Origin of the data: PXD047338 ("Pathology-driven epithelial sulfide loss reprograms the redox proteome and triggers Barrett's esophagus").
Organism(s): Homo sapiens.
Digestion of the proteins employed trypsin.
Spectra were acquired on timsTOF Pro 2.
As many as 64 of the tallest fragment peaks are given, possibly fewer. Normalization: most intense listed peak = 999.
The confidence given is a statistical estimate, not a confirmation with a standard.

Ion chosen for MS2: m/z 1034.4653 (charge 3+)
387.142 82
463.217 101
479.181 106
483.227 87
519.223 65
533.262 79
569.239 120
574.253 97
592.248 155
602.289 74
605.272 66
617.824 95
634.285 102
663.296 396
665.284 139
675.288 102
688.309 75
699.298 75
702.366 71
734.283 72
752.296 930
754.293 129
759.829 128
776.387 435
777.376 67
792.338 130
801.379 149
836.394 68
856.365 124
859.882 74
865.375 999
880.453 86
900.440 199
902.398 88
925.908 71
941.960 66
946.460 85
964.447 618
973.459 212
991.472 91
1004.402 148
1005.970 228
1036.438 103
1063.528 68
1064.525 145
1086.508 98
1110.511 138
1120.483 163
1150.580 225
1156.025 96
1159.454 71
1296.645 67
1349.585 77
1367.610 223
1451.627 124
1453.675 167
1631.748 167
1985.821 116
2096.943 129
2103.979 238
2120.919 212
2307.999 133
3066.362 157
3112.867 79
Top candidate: MFFDAELSQ(-17.03)MQTHVSDTSVVLSM(+15.99)DNNR
ID confidence: doubtful, 20%
Lower-ranked matches: MFFDAELSQMQ(-17.03)THVSDTSVVLSM(+15.99)DNNR (doubtful, 15%); none of these (leaning, 65%)
The peaks do not settle the modification site.
Precursor neutral mass: 3100.374 Da
Ions assigned under the best match: y6-H2O at 734.283 | y6 at 752.296 | y15-H2O^2 at 836.394 | y7 at 865.375 | b16^2 at 925.908 | y8 at 964.447 | y9 at 1063.528 | y12-NH3 at 1349.585 | y13 at 1453.675 | b19-NH3 at 2120.919